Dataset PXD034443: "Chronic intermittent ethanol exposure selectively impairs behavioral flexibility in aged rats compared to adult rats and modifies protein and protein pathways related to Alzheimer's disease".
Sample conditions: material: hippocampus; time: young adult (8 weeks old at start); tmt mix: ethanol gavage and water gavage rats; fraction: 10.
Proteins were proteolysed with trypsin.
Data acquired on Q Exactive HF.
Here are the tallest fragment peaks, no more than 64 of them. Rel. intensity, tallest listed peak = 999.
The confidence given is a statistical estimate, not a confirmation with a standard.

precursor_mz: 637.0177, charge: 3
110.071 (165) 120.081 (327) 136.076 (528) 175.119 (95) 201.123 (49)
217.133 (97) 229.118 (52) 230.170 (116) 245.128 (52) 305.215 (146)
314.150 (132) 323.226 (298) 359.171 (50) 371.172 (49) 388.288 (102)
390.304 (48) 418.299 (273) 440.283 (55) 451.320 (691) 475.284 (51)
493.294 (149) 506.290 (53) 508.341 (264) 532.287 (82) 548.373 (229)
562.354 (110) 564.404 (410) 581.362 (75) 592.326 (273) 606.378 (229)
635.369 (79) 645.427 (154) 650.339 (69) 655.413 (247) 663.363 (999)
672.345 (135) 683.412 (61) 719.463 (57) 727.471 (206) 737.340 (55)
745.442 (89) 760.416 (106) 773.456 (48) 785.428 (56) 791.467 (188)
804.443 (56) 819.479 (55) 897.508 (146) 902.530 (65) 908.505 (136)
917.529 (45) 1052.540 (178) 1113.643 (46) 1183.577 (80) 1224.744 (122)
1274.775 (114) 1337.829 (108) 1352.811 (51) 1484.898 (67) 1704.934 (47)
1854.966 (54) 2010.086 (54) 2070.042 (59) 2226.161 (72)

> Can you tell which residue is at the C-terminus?
K, lysine.

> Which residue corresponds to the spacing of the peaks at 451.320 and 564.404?
Observed difference: 113.084. Matching residue: leucine or isoleucine (L/I). Residue mass: 113.084.

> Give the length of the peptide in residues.
Length: 12 residues.

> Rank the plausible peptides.
1. [TMTpro]-GTEAPFSGMYLK[TMTpro] | 0.99

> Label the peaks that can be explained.
663.363 b4
451.320 y1
136.076 imm(Y)
564.404 y2
120.081 imm(F)
592.326 b3
727.471 y3
305.215 intact tag
760.416 b5
635.369 a4

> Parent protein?
Methionine-R-sulfoxide reductase B2, mitochondrial (Msrb2, Q4FZX5), residues 62 to 73.